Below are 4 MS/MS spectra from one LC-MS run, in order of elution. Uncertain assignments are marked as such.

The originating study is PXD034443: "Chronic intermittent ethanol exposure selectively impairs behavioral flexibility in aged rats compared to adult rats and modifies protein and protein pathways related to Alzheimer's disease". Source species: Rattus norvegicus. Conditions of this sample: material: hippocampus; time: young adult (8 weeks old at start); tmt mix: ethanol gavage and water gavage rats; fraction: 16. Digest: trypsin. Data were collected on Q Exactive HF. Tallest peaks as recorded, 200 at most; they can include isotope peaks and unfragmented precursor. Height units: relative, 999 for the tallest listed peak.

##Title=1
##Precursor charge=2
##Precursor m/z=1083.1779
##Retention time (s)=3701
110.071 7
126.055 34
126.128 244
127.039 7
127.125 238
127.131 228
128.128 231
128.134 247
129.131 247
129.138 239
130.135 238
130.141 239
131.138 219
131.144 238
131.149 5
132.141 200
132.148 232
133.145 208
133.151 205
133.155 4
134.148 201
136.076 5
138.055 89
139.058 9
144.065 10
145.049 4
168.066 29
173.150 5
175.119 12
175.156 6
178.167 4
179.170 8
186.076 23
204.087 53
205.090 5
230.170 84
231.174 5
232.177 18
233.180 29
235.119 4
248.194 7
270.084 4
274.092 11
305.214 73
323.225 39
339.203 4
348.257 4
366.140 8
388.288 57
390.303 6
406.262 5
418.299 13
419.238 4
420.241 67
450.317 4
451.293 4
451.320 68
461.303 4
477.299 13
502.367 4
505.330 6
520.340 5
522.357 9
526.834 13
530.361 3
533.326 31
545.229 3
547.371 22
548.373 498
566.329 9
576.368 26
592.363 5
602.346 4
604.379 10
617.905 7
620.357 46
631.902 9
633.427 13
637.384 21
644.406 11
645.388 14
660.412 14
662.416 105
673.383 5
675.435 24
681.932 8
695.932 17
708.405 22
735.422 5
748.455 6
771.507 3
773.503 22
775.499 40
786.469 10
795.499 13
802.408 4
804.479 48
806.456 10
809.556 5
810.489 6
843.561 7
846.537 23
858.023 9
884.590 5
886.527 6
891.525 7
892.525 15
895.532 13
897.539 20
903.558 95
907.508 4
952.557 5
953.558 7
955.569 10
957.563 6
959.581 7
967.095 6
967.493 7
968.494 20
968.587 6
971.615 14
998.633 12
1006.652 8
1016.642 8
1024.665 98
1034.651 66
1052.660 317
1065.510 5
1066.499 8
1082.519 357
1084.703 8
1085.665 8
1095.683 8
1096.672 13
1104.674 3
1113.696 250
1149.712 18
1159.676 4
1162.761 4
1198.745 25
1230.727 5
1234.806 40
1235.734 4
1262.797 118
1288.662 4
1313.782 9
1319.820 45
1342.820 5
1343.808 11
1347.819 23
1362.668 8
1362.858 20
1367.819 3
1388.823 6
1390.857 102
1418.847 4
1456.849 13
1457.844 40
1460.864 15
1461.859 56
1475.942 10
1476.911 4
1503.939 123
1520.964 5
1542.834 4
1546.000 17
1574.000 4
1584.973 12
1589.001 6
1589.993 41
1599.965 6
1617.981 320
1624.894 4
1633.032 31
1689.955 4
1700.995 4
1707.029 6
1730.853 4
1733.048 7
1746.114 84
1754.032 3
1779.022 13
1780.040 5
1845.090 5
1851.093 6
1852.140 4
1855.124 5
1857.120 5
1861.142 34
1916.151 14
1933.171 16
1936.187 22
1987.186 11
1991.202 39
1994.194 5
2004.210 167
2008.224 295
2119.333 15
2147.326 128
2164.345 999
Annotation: 451.32 [y(1) +K(+304.21)], 548.37 [y(2) +P], 662.42 [y(3) +N], 775.50 [y(4) +L], 846.54 [y(5) +A], 903.56 [y(6) +G], 1016.64 [y(7) +I], 1113.70 [y(8) +P], 1546.00 [y(9) +K(+304.21)], 773.50 [y(9)^2], 1633.03 [y(10) +S], 1746.11 [y(11) +L], 420.24 [b(1) +(+304.21)-D], 533.33 [b(2) +L], 620.36 [b(3) +S], 1052.66 [b(4) +K(+304.21)], 1149.71 [b(5) +P], 1262.80 [b(6) +I], 631.90 [b(6)^2], 1319.82 [b(7) +G], 660.41 [b(7)^2], 1390.86 [b(8) +A], 695.93 [b(8)^2], 1503.94 [b(9) +L], 1617.98 [b(10) +N], 858.02 [b(11)^2 +P], 530.36 [y(2)-H2O], 644.41 [y(3)-H2O], 645.39 [y(3)-NH3], 886.53 [y(6)-NH3], 1096.67 [y(8)-NH3], 602.35 [b(3)-H2O], 1034.65 [b(4)-H2O], 1599.97 [b(10)-H2O], 505.33 [a(2)], 592.36 [a(3)], 1024.67 [a(4)], 1234.81 [a(6)], 1362.86 [a(8)], 1475.94 [a(9)], 1589.99 [a(10)], 339.20 [int. PIGA], 520.34 [int. SK(+304.21)], 566.33 [int. PIGALN], 633.43 [int. LSK(+304.21)], 305.21 [tag ion], 126.13 [tag reporter], 127.13 [tag reporter], 127.13 [tag reporter], 128.13 [tag reporter], 128.13 [tag reporter], 129.13 [tag reporter], 129.14 [tag reporter], 130.14 [tag reporter], 130.14 [tag reporter], 131.14 [tag reporter], 131.14 [tag reporter], 131.15 [tag reporter], 132.14 [tag reporter], 132.15 [tag reporter], 133.15 [tag reporter], 133.15 [tag reporter], 133.16 [tag reporter], 134.15 [tag reporter]
Proposed peptide: (+304.21)-DLSK(+304.21)PIGALNPK(+304.21)
How sure: almost certain
Next best: none in contention

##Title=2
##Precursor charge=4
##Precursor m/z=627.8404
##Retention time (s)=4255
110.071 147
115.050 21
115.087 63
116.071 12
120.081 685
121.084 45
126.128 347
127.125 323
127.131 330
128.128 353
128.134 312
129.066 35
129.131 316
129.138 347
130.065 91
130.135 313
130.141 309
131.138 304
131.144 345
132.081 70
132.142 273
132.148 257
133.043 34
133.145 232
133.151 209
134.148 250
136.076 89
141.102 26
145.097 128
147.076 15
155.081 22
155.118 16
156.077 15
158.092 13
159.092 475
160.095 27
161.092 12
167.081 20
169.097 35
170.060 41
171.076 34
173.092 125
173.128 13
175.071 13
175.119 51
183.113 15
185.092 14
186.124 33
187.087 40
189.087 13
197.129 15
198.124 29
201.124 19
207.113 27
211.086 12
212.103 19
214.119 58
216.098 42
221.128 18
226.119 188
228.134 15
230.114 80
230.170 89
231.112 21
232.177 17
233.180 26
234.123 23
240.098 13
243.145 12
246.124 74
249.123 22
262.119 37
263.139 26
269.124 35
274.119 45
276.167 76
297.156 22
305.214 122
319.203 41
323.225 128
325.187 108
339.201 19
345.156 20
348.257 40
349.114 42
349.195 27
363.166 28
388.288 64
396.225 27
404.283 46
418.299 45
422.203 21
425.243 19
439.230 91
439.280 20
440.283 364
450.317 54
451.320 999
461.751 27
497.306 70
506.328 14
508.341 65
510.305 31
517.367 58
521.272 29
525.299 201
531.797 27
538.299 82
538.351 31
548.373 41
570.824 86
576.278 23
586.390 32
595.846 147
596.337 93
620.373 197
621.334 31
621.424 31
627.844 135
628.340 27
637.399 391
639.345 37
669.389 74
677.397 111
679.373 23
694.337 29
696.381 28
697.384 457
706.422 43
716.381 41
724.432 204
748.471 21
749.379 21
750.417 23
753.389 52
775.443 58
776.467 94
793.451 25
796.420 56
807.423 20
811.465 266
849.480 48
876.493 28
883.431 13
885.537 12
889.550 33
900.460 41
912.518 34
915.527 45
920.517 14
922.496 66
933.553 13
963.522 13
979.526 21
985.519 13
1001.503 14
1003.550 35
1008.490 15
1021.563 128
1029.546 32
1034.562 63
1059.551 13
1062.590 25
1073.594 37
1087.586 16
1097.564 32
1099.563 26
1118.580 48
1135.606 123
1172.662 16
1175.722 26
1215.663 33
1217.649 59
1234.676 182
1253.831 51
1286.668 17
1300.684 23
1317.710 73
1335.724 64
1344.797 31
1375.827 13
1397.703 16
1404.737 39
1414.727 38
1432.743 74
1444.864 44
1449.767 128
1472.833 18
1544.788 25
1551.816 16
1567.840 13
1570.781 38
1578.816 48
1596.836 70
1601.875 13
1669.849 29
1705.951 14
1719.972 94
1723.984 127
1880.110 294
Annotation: 451.32 [y(1) +K(+304.21)], 637.40 [y(2) +W], 319.20 [y(2)^2], 724.43 [y(3) +S], 811.47 [y(4) +S], 912.52 [y(5) +T], 697.38 [b(4)], 922.50 [b(6) +PQ], 1021.56 [b(7) +V], 1135.61 [b(8) +N], 1234.68 [b(9) +V], 1335.72 [b(10) +T], 1449.77 [b(11) +N], 1596.84 [b(12) +F], 620.37 [y(2)-NH3], 706.42 [y(3)-H2O], 793.45 [y(4)-H2O], 679.37 [b(4)-H2O], 1003.55 [b(7)-H2O], 1118.58 [b(8)-NH3], 1217.65 [b(9)-NH3], 1317.71 [b(10)-H2O], 1432.74 [b(11)-NH3], 1578.82 [b(12)-H2O], 506.33 [a(3)], 669.39 [a(4)], 627.84 [prec^4], 129.07 [int. AG], 147.08 [int. SS-CO], 161.09 [int. TS-CO], 171.08 [int. TS-H2O], 173.13 [int. VT-CO], 175.07 [int. SS], 183.11 [int. VT-H2O], 186.12 [int. VN-CO], 189.09 [int. TS], 198.12 [int. PQ-CO], 201.12 [int. VT], 214.12 [int. VN], 216.10 [int. TN], 221.13 [int. FT-CO], 226.12 [int. PQ], 228.13 [int. QV], 231.11 [int. FT-H2O], 234.12 [int. NF-CO], 246.12 [int. SW-CO], 249.12 [int. FT], 262.12 [int. NF], 274.12 [int. SW], 325.19 [int. PQV], 345.16 [int. TNF-H2O], 363.17 [int. TNF], 439.23 [int. PQVN], 538.30 [int. PQVNV], 639.35 [int. PQVNVT], 120.08 [immonium F], 136.08 [immonium Y], 159.09 [immonium W], 305.21 [tag ion], 126.13 [tag reporter], 127.13 [tag reporter], 127.13 [tag reporter], 128.13 [tag reporter], 128.13 [tag reporter], 129.13 [tag reporter], 129.14 [tag reporter], 130.14 [tag reporter], 130.14 [tag reporter], 131.14 [tag reporter], 131.14 [tag reporter], 132.14 [tag reporter], 132.15 [tag reporter], 133.15 [tag reporter], 133.15 [tag reporter], 134.15 [tag reporter], 121.08 [immonium F 13C], 160.10 [immonium W 13C]
Proposed peptide: (+304.21)-TAGYPQVNVTNFTSSWK(+304.21)
How sure: almost certain
Next best: none in contention

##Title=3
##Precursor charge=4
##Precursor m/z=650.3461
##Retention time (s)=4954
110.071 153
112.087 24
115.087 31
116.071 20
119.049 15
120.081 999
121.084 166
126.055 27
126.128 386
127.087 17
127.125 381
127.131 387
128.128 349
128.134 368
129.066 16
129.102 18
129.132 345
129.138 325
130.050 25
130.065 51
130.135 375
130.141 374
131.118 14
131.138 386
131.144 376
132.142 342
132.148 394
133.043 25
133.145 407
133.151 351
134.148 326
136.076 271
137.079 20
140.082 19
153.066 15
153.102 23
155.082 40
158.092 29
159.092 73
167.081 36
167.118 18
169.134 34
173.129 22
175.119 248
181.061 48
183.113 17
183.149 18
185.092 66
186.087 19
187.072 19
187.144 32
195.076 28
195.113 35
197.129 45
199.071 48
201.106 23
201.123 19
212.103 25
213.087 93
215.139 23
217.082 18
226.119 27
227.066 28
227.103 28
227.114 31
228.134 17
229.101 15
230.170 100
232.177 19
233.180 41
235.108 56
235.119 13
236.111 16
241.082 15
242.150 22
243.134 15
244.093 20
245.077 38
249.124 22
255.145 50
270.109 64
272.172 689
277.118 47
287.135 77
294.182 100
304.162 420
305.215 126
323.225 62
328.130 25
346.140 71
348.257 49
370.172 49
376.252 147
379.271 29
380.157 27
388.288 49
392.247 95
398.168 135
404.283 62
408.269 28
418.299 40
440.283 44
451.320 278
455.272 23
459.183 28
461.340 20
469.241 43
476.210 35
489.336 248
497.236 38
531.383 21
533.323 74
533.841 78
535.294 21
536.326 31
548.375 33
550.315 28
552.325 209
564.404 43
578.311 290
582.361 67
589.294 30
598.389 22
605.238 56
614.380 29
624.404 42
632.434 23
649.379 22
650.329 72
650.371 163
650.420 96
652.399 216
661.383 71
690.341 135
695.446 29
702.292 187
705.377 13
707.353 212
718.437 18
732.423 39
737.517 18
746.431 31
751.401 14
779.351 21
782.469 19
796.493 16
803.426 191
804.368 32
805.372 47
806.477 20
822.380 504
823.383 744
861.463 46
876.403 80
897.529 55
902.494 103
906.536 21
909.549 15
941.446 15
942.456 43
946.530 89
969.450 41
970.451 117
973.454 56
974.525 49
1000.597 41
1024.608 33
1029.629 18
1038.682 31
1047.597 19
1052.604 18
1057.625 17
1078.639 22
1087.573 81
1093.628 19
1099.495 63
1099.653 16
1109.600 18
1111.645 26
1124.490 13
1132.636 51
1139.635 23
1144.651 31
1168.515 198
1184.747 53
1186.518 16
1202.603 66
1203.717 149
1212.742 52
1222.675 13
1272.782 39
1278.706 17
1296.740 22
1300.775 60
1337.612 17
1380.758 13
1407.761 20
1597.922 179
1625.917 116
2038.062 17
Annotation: 175.12 [y(1) +R], 272.17 [y(2) +P], 779.35 [y(6)], 876.40 [y(7) +P], 973.45 [y(8) +P], 376.25 [b(1) +(+304.21)-A], 489.34 [b(2) +L], 652.40 [b(3) +Y], 806.48 [b(5) +PG], 1203.72 [b(9)], 1300.78 [b(10) +P], 1625.92 [b(13) +PPM], 158.09 [y(1)-NH3], 255.15 [y(2)-NH3], 370.17 [y(3)-NH3], 348.26 [a(1)], 461.34 [a(2)], 624.40 [a(3)], 1272.78 [a(10)], 1597.92 [a(13)], 226.12 [int. PGA], 242.15 [int. GAL], 552.33 [int. PGALGR], 605.24 [int. PMNFD], 702.29 [int. PPMNFD], 112.09 [immonium R-NH3], 120.08 [immonium F], 136.08 [immonium Y], 305.22 [tag ion], 126.13 [tag reporter], 127.13 [tag reporter], 127.13 [tag reporter], 128.13 [tag reporter], 128.13 [tag reporter], 129.13 [tag reporter], 129.14 [tag reporter], 130.14 [tag reporter], 130.14 [tag reporter], 131.14 [tag reporter], 131.14 [tag reporter], 132.14 [tag reporter], 132.15 [tag reporter], 133.15 [tag reporter], 133.15 [tag reporter], 134.15 [tag reporter], 121.08 [immonium F 13C], 137.08 [immonium Y 13C]
Proposed peptide: (+304.21)-ALYPGALGRPPPMPPMNFDPR
How sure: highly likely
Next best: none in contention

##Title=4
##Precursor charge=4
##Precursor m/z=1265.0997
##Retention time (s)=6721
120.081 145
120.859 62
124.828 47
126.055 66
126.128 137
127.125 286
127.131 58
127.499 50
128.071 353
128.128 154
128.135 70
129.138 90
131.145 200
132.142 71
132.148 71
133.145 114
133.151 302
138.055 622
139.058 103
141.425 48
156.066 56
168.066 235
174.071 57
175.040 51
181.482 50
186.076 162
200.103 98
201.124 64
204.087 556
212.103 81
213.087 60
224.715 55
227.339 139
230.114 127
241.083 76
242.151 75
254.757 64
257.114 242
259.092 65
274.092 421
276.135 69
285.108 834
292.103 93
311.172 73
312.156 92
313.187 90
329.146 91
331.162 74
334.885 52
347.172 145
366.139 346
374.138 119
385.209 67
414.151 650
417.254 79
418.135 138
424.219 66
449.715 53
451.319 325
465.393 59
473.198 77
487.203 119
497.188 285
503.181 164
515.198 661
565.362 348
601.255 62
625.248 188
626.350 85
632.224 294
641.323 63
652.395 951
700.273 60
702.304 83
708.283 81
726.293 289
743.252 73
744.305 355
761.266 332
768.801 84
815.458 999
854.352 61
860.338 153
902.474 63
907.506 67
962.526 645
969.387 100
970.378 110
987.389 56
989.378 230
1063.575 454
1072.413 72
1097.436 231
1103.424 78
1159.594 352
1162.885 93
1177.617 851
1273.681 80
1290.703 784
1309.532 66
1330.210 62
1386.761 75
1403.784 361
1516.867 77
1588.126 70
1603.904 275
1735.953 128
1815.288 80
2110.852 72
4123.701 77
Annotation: 451.32 [y(1) +K(+304.21)], 565.36 [y(2) +N], 652.40 [y(3) +S], 815.46 [y(4) +Y], 962.53 [y(5) +F], 1063.58 [y(6) +T], 1177.62 [y(7) +N], 1290.70 [y(8) +I], 1403.78 [y(9) +I], 1516.87 [y(10) +L], 1603.90 [y(11) +S], 156.07 [b(1) +(+42.01)-P(+15.99)], 285.11 [b(2) +E], 414.15 [b(3) +E], 515.20 [b(4) +T], 744.31 [b(6) +QT], 987.39 [b(8) +QD], 1273.68 [y(8)-NH3], 1386.76 [y(9)-NH3], 497.19 [b(4)-H2O], 625.25 [b(5)-H2O], 726.29 [b(6)-H2O], 854.35 [b(7)-H2O], 969.39 [b(8)-H2O], 1097.44 [b(9)-H2O], 257.11 [a(2)], 487.20 [a(4)], 200.10 [int. QA], 201.12 [int. SL], 212.10 [int. TQ-H2O], 230.11 [int. TQ], 241.08 [int. EE-H2O], 242.15 [int. QL], 259.09 [int. EE], 276.14 [int. FQ], 313.19 [int. IAQ], 329.15 [int. QAE], 331.16 [int. TQT], 347.17 [int. AFQ], 374.14 [int. PM(+15.99)E], 385.21 [int. AEIA], 473.20 [int. QTQD], 503.18 [int. PM(+15.99)EE], 632.22 [int. PM(+15.99)EEE], 761.27 [int. PM(+15.99)EEEE], 120.08 [immonium F], 126.13 [tag reporter], 127.13 [tag reporter], 127.13 [tag reporter], 128.13 [tag reporter], 128.14 [tag reporter], 129.14 [tag reporter], 131.15 [tag reporter], 132.14 [tag reporter], 132.15 [tag reporter], 133.15 [tag reporter], 133.15 [tag reporter]
Proposed peptide: (+42.01)-P(+15.99)EETQTQDQPM(+15.99)EEEEVETFAFQAEIAQLMSLIINTFYSNK(+304.21)
How sure: about even
Next best: (+42.01)-P(+15.99)EETQTQDQPMEEEEVETFAFQAEIAQLM(+15.99)SLIINTFYSNK(+304.21) - less likely